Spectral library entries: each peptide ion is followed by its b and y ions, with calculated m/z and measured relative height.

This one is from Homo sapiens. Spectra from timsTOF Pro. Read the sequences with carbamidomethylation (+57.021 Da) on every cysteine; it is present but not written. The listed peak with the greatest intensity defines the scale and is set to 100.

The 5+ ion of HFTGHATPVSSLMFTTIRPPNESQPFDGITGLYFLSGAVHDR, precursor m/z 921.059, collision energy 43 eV
ion 290.146: 45 (y2+), ion 290.635: 74 (b5++),
ion 376.677: 54 (b7++), ion 425.204: 7 (b8++),
ion 427.205: 37 (y3+), ion 427.728: 8 (y8++),
ion 443.204: 17 (b4+), ion 474.738: 51 (b9++),
ion 501.262: 33 (y9++), ion 518.254: 17 (b10++),
ion 526.273: 48 (y4+), ion 561.770: 44 (b11++),
ion 580.263: 43 (b5+), ion 582.793: 54 (y10++),
ion 597.310: 42 (y5+), ion 618.312: 32 (b12++),
ion 639.336: 15 (y11++), ion 651.300: 22 (b6+),
ion 654.332: 44 (y6+), ion 667.846: 19 (y12++),
ion 683.832: 38 (b13++), ion 718.370: 17 (y13++),
ion 741.364: 100 (y7+), ion 752.347: 7 (b7+),
ion 803.423: 19 (y15++), ion 807.890: 38 (b15++),
ion 849.400: 33 (b8+), ion 854.448: 15 (y8+),
ion 934.471: 61 (y17++), ion 948.469: 18 (b9+),
ion 982.997: 39 (y18++), ion 993.007: 45 (b18++),
ion 1001.516: 76 (y9+), ion 1122.533: 44 (b11+),
ion 1164.580: 31 (y10+), ion 1212.085: 28 (y22++),
ion 1235.617: 29 (b12+), ion 1319.148: 15 (b24++),
ion 1334.685: 46 (y12+), ion 1435.733: 8 (y13+),
ion 1494.254: 15 (y27++)

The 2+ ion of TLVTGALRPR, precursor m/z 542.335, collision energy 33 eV
ion 215.139: 43 (b2+), ion 272.172: 60 (y2+),
ion 314.207: 45 (b3+), ion 415.255: 47 (b4+),
ion 428.273: 9 (y3+), ion 541.357: 98 (y4+),
ion 543.314: 55 (b6+), ion 612.394: 32 (y5+),
ion 656.398: 21 (b7+), ion 669.415: 70 (y6+),
ion 770.463: 75 (y7+), ion 812.499: 19 (b8+),
ion 869.532: 100 (y8+)

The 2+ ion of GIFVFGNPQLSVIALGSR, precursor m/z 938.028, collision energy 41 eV
ion 262.151: 37 (y2+), ion 318.181: 80 (b3+),
ion 319.172: 100 (y3+), ion 417.250: 33 (b4+),
ion 432.257: 39 (y4+), ion 503.294: 60 (y5+),
ion 564.318: 24 (b5+), ion 616.378: 27 (y6+),
ion 621.340: 33 (b6+), ion 715.446: 29 (y7+),
ion 735.382: 34 (b7+), ion 802.478: 26 (y8+),
ion 832.435: 38 (b8+), ion 915.562: 26 (y9+),
ion 960.494: 15 (b9+), ion 1043.621: 12 (y10+),
ion 1073.578: 26 (b10+), ion 1140.674: 40 (y11+),
ion 1160.610: 12 (b11+), ion 1254.716: 21 (y12+),
ion 1259.678: 14 (b12+), ion 1311.738: 22 (y13+),
ion 1443.799: 17 (b14+), ion 1458.806: 7 (y14+)

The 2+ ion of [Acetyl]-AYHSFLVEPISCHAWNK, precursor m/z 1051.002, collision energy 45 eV
ion 414.177: 100 (b3+), ion 447.235: 74 (y3+),
ion 501.209: 62 (b4+), ion 518.272: 12 (y4+),
ion 648.278: 89 (b5+), ion 655.331: 39 (y5+),
ion 761.362: 57 (b6+), ion 815.362: 52 (y6+),
ion 860.430: 56 (b7+), ion 902.394: 28 (y7+),
ion 989.473: 72 (b8+), ion 1015.478: 31 (y8+),
ion 1112.531: 82 (y9+), ion 1199.609: 34 (b10+),
ion 1241.573: 27 (y10+), ion 1340.642: 27 (y11+),
ion 1600.794: 48 (y13+)

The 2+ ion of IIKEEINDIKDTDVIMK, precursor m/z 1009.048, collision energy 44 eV
ion 278.153: 64 (y2+), ion 391.237: 39 (y3+),
ion 484.313: 100 (b4+), ion 490.306: 37 (y4+),
ion 605.333: 23 (y5+), ion 613.356: 68 (b5+),
ion 706.380: 28 (y6+), ion 726.440: 24 (b6+),
ion 821.407: 21 (y7+), ion 949.502: 67 (y8+),
ion 955.509: 32 (b8+), ion 1062.586: 66 (y9+),
ion 1291.656: 22 (y11+), ion 1404.740: 41 (y12+),
ion 1527.790: 9 (b13+)

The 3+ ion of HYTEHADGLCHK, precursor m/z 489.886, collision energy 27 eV
ion 284.172: 54 (y2+), ion 301.130: 15 (b2+),
ion 307.658: 19 (y5++), ion 334.643: 45 (b5++),
ion 370.162: 16 (b6++), ion 400.690: 17 (y7++),
ion 402.177: 17 (b3+), ion 427.675: 37 (b7++),
ion 444.202: 11 (y3+), ion 456.186: 47 (b8++),
ion 469.219: 28 (y8++), ion 512.728: 22 (b9++),
ion 531.220: 100 (b4+), ion 533.740: 13 (y9++),
ion 557.286: 16 (y4+), ion 584.264: 17 (y10++),
ion 592.743: 38 (b10++), ion 614.308: 24 (y5+),
ion 665.796: 13 (y11++), ion 668.279: 16 (b5+),
ion 729.335: 27 (y6+), ion 739.316: 14 (b6+),
ion 800.372: 57 (y7+), ion 854.343: 13 (b7+),
ion 911.364: 21 (b8+), ion 937.431: 17 (y8+),
ion 1024.448: 7 (b9+), ion 1066.474: 4 (y9+),
ion 1184.479: 4 (b10+)